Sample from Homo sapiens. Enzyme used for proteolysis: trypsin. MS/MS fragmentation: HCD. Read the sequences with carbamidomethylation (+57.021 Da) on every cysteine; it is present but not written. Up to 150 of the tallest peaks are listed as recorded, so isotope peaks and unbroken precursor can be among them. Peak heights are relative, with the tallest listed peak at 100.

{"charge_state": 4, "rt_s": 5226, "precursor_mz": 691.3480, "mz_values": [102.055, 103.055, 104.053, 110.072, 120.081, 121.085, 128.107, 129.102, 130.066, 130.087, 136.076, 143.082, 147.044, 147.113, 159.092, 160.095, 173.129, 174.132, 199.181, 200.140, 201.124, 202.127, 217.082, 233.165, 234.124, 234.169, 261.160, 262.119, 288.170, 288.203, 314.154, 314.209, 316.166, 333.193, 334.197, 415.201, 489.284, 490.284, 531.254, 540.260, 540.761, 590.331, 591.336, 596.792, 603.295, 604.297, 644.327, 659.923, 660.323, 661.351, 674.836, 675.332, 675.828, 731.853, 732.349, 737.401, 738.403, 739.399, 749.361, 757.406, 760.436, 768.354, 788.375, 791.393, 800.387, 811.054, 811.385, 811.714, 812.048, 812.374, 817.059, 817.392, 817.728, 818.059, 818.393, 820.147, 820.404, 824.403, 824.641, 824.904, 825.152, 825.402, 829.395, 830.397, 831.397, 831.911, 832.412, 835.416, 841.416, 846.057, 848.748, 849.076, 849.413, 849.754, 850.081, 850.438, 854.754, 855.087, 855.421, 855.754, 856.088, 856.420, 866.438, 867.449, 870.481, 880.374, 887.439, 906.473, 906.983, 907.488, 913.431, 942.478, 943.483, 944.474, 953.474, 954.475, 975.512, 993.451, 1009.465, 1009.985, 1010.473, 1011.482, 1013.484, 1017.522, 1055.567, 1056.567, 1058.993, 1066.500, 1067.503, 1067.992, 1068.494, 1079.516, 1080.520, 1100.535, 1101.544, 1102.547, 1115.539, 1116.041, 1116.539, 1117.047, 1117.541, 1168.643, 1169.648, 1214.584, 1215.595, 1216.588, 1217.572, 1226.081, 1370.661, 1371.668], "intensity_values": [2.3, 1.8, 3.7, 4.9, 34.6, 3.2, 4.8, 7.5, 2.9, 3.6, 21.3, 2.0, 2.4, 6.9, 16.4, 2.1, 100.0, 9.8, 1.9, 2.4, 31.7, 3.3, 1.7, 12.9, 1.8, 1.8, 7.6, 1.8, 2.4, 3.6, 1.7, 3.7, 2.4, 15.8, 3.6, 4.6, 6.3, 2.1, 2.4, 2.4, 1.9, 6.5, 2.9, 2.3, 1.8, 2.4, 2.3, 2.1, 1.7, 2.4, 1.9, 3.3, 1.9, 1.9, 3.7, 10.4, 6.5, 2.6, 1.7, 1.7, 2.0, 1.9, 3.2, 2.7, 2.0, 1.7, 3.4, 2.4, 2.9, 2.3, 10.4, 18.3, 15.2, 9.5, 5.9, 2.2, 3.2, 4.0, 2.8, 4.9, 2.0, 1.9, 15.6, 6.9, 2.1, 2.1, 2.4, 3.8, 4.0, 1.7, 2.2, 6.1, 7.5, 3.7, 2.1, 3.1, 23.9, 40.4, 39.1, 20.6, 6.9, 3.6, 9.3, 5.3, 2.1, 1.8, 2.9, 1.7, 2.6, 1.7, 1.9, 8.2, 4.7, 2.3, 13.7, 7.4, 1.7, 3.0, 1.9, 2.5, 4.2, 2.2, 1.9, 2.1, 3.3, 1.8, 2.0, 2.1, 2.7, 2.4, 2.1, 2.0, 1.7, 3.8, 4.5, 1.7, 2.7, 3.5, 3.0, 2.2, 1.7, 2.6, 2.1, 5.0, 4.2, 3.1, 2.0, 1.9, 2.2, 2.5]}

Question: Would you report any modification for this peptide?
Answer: Nope.

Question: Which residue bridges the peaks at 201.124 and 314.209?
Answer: Here the gap is 113.085, a match for leucine or isoleucine (L/I) with its residue mass of 113.084.

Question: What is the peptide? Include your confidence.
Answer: SIISMFDRENKAGVNFSEFTGVWK
Estimated confidence: 99%

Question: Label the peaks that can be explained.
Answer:
* 147.113 = y1 +K
* 333.193 = y2 +W
* 489.284 = y4 +GV
* 590.331 = y5 +T
* 737.401 = y6 +F
* 866.438 = y7 +E
* 953.474 = y8 +S
* 1100.535 = y9 +F
* 1214.584 = y10 +N
* 1370.661 = y12 +GV
* 817.059 = y21(3+)
* 854.754 = y22(3+) +I
* 201.124 = b2 +SI
* 314.209 = b3 +I
* 1079.516 = b9
* 540.260 = b9(2+)
* 831.911 = b15(2+)
* 1013.484 = b18(2+) +FSE
* 129.102 = y1-H2O
* 130.087 = y1-NH3
* 316.166 = y2-NH3
* 531.254 = b9-H2O(2+)
* 173.129 = a2
* 200.140 = internal KA
* 217.082 = internal SE
* 234.124 = internal NF-CO
* 262.119 = internal NF
* 102.055 = immonium E
* 104.053 = immonium M
* 120.081 = immonium F
* 159.092 = immonium W
* 121.085 = immonium F isotope
* 160.095 = immonium W isotope
* 174.132 = a2 isotope
* 202.127 = b2 isotope
* 334.197 = y2 isotope
* 490.284 = y4 isotope
* 540.761 = b9(2+) isotope
* 591.336 = y5 isotope
* 738.403 = y6 isotope
* 817.392 = y21(3+) isotope
* 817.728 = y21(3+) 2nd isotope
* 818.059 = y21(3+) 3rd isotope
* 832.412 = b15(2+) isotope
* 855.087 = y22(3+) isotope
* 855.421 = y22(3+) 2nd isotope
* 855.754 = y22(3+) 3rd isotope
* 954.475 = y8 isotope
* 1080.520 = b9 isotope
* 1101.544 = y9 isotope
* 1102.547 = y9 2nd isotope
* 1215.595 = y10 isotope
* 1371.668 = y12 isotope
Likely co-fragmented peptide: FLLSDQSLLLLPEYHQR (3+), giving b2 261.160, y4 603.295, b7 791.393, y6 829.395, y7 942.478, y8 1055.567, y9 1168.643